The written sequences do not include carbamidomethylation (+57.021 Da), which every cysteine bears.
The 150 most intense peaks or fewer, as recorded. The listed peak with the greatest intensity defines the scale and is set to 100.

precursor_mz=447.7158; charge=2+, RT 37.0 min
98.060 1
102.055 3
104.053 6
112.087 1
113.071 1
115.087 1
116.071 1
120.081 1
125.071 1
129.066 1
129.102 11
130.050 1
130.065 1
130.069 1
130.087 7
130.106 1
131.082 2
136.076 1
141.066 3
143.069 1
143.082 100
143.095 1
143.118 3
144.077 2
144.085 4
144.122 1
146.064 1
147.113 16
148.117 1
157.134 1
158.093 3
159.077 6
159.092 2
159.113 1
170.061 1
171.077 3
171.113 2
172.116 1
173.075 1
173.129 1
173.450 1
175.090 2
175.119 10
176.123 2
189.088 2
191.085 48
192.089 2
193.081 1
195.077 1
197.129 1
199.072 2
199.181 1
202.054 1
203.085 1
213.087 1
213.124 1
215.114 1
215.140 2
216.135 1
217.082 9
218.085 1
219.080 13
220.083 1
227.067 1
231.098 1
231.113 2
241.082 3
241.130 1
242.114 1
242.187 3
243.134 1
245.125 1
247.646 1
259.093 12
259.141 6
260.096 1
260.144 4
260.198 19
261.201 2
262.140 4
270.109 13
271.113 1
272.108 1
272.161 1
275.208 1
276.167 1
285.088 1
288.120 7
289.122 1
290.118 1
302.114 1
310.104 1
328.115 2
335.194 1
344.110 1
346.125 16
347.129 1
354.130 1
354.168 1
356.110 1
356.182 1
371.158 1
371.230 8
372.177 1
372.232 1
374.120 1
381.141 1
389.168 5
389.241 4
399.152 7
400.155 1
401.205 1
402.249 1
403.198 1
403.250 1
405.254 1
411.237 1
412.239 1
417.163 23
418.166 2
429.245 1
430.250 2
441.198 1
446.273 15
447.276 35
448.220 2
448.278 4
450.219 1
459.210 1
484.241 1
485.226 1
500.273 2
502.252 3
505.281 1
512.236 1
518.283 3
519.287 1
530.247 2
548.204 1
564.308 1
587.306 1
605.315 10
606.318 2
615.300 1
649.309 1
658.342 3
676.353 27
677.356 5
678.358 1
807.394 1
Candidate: SMASEEIK, 99%
Monoisotopic mass: 893.4164 Da; Matched intensity: 45%; Bonds covered: 7 of 7; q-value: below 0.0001; Protein: Putative iron-sulfur cluster-binding protein (HMPREF0397_1653, D5REL8); Protein positions: 109-116; Protein's organism: Fusobacterium nucleatum; Precursor neutral mass: 893.417 Da; Order not fixed by the main ion series: none
Labelled peaks: 102.055 -> Imm-E; 104.053 -> Imm-M; 129.102 -> y1-18; 130.087 -> y1-17; 147.113 -> y1; 148.117 -> y1 iso1; 191.085 -> a2; 192.089 -> a2 iso1; 219.080 -> b2; 220.083 -> b2 iso1; 242.187 -> y2-18; 260.198 -> y2; 261.201 -> y2 iso1; 270.109 -> ASE-18 internal; 271.113 -> ASE-18 internal iso1; 272.108 -> b3-18; 288.120 -> ASE internal; 289.122 -> ASE internal iso1; 290.118 -> b3; 328.115 -> SEE-18 internal; 346.125 -> SEE internal; 347.129 -> SEE internal iso1; 354.168 -> EEI-18 internal; 371.230 -> y3-18; 372.177 -> EEI internal; 372.232 -> y3-18 iso1; 389.241 -> y3; 417.163 -> ASEE internal; 418.166 -> ASEE internal iso1; 459.210 -> SEEI internal; 500.273 -> y4-18; 518.283 -> y4; 519.287 -> y4 iso1; 587.306 -> y5-18; 605.315 -> y5; 606.318 -> y5 iso1; 658.342 -> y6-18; 676.353 -> y6; 677.356 -> y6 iso1; 678.358 -> y6 iso2; 807.394 -> y7

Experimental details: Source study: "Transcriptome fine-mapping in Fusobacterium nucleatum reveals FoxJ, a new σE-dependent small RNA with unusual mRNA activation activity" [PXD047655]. Biological source: Fusobacterium nucleatum subsp. nucleatum ATCC 23726. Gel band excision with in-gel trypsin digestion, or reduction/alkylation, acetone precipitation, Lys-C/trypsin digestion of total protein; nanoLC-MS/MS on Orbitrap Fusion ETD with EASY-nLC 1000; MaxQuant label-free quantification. Protease for the digest: trypsin. For these measurements the instrument was Orbitrap Fusion and fragmentation was done by HCD.